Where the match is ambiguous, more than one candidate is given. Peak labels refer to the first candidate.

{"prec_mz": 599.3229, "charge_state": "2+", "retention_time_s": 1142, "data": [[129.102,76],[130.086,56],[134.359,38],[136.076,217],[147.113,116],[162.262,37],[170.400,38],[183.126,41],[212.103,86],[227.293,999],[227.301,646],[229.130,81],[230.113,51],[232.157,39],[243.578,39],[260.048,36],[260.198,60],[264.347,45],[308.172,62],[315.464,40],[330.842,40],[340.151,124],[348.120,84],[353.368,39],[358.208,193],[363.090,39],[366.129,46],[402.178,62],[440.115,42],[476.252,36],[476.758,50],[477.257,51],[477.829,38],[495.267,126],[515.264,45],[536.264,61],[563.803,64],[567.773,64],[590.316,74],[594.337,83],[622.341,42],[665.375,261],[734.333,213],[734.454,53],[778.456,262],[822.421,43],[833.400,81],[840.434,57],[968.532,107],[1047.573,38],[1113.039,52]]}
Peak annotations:
mz,ion
147.113,y1
358.208,y3
495.267,y4
594.337,y5
665.375,y6
778.456,y7
968.532,y8
563.803,y10++
230.113,b3
840.434,b8
129.102,y1-H2O
130.086,y1-NH3
477.257,y4-H2O
476.252,y8-NH3++
212.103,b3-H2O
402.178,b4-H2O
515.264,b5-H2O
822.421,b8-H2O
590.316,p-H2O++
308.172,int AVH
Candidates:
1) AGTW[Trp->Kynurenin]LAVHPNK	0.90
PTMs: oxidation to kynurenine on W4
Elemental formula: C54H84N16O15
Calculated mass: 1196.6302 Da
Precursor error: +0.9 ppm
Share of listed intensity explained: 36%
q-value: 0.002
From protein: Sushi domain-containing protein 2 (SUSD2, Q9UGT4)
Residues: 141-151
Order taken from the database: G2-T3, P9-N10

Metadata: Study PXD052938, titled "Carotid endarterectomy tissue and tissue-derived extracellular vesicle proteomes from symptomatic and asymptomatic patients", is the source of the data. The sample was taken from Homo sapiens. Proteolysis was carried out with trypsin. MS/MS on Orbitrap Exploris 480, fragmentation by HCD.